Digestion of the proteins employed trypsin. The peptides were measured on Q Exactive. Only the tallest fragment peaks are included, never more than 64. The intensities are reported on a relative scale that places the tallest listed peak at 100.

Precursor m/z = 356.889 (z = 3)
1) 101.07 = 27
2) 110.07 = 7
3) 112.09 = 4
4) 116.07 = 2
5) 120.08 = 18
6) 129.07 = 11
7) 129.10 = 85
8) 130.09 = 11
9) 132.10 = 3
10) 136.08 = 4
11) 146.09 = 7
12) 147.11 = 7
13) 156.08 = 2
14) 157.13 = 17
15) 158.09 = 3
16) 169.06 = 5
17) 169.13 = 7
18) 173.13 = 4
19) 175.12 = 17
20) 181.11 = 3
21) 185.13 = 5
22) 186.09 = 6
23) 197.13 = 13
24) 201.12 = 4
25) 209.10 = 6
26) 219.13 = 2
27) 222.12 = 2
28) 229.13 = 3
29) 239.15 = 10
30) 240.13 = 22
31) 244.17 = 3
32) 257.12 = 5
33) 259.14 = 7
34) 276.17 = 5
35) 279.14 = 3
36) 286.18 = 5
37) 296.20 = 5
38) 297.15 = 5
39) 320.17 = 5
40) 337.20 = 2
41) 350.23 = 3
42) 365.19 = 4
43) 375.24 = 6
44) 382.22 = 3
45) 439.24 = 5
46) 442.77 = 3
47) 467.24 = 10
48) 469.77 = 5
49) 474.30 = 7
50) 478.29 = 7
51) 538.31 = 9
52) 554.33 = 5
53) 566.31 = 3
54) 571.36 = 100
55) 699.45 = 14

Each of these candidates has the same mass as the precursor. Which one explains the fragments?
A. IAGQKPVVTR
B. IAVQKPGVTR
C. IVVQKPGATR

Option: A; peptide: IAGQKPVVTR.

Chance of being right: 99%
Peak annotations: 101.07 [imm. Q], 112.09 [imm. R-NH3], 157.13 [a(2)], 158.09 [y(1)-NH3], 175.12 [y(1)], 185.13 [b(2)], 257.12 [internal-AGQ], 259.14 [y(2)-NH3], 276.17 [y(2)], 286.18 [y(5)^2+], 296.20 [internal-PVV], 350.23 [y(6)^2+], 375.24 [y(3)], 442.77 [y(8)^2+], 469.77 [y(9)-NH3^2+], 474.30 [y(4)], 478.29 [y(9)^2+], 554.33 [y(5)-NH3], 571.36 [y(5)], 699.45 [y(6)]